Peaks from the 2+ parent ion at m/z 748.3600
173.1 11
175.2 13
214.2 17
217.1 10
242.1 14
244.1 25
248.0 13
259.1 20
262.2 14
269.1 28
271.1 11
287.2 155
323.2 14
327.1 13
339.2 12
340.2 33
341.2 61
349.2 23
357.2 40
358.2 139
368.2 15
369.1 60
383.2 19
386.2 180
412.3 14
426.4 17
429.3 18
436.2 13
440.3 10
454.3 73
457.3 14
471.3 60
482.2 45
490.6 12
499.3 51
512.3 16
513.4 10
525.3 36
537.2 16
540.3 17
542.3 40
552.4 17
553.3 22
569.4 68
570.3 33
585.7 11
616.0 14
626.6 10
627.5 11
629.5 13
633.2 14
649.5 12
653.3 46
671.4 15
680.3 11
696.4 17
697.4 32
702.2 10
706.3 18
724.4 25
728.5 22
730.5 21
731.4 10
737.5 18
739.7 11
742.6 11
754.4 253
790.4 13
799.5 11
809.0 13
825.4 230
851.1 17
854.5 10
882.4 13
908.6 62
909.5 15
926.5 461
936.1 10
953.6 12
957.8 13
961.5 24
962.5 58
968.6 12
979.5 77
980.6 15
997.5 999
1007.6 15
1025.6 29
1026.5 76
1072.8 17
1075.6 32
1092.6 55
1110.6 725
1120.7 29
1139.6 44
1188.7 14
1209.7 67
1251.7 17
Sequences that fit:
  N[+0.9840]GNVIATAGQGYSSR (0.98)
Mods: deamidation on N1
Calculated mass: 1494.7063 Da
Precursor error: -0.6 ppm
Neutral mass: 1494.705 Da
Assigned peaks: 244.1 = y(2)-H2O+, 259.1 = a(3)+, 269.1 = b(3)-H2O+, 287.2 = b(3)+, 349.2 = y(3)+, 358.2 = a(4)+, 369.1 = b(4)-NH3+, 386.2 = b(4)+, 471.3 = a(5)+, 482.2 = b(5)-NH3+, 499.3 = b(5)+, 542.3 = a(6)+, 553.3 = b(6)-NH3+, 569.4 = y(5)+, 570.3 = b(6)+, 697.4 = y(6)+, 724.4 = b(8)-H2O+, 754.4 = y(7)+, 825.4 = y(8)+, 908.6 = y(9)-H2O+, 926.5 = y(9)+, 979.5 = y(10)-H2O+, 980.6 = y(10)-H2O+ M+1, 997.5 = y(10)+, 1092.6 = y(11)-H2O+, 1110.6 = y(11)+, 1209.7 = y(12)+

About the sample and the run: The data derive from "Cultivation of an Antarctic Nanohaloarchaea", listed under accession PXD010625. Experimental condition: run type: fraction series; organism: Candidatus Nanohaloarchaeum antarcticus with Halorubrum lacusprofundi (enrichment co-culture); material: cells (whole cell protein extract); extract: SDS-PAGE gel slice, in-gel trypsin digest; fraction: gel slice 175-315 kDa. The protease used was trypsin. Mass spectrometer used: Orbitrap Fusion Lumos. Fragment m/z values are accurate only to about 0.5.